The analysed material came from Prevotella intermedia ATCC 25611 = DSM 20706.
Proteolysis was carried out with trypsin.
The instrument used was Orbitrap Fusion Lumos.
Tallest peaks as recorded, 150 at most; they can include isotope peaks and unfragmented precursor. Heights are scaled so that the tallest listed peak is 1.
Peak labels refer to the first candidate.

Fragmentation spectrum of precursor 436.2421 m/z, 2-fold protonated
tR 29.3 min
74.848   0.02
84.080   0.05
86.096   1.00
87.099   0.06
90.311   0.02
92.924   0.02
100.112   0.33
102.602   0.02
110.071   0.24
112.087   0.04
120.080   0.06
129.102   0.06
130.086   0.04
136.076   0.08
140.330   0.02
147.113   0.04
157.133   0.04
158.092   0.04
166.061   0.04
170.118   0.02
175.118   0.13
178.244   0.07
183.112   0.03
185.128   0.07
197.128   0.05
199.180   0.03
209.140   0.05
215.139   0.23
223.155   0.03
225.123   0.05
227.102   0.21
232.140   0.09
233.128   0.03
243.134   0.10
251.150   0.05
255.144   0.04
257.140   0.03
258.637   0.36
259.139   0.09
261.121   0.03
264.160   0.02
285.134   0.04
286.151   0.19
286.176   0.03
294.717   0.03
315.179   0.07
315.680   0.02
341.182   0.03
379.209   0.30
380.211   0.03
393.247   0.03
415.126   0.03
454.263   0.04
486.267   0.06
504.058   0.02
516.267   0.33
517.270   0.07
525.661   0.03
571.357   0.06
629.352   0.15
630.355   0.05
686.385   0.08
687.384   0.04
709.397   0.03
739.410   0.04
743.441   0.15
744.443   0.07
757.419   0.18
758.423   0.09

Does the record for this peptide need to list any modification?
None to report.

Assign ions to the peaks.
y(1) (175.118); y(2) (232.140); y(3) (379.209); y(4) (516.267); y(4)(2+) (258.637); y(5) (629.352); y(5)(2+) (315.179); b(2) (243.134); y(1)-NH3 (158.092); b(2)-H2O (225.123); a(2) (215.139); internal IH-CO (223.155); internal IH (251.150); internal HF-CO (257.140); internal HF (285.134); immonium L/I (86.096); immonium H (110.071); immonium R-NH3 (112.087); immonium F (120.080); immonium L/I M+1 (87.099); y(4)(2+) M+1 (259.139); y(5)(2+) M+1 (315.680); y(3) M+1 (380.211); y(4) M+1 (517.270); y(5) M+1 (630.355)

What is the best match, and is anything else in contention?
ELIHFGR
Est. probability: 99%
Runners-up: none found

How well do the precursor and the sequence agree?
With a calculated m/z of 436.2429, the error comes to -1.8 ppm.

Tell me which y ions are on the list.
y1, y2, y3, y4 and y5.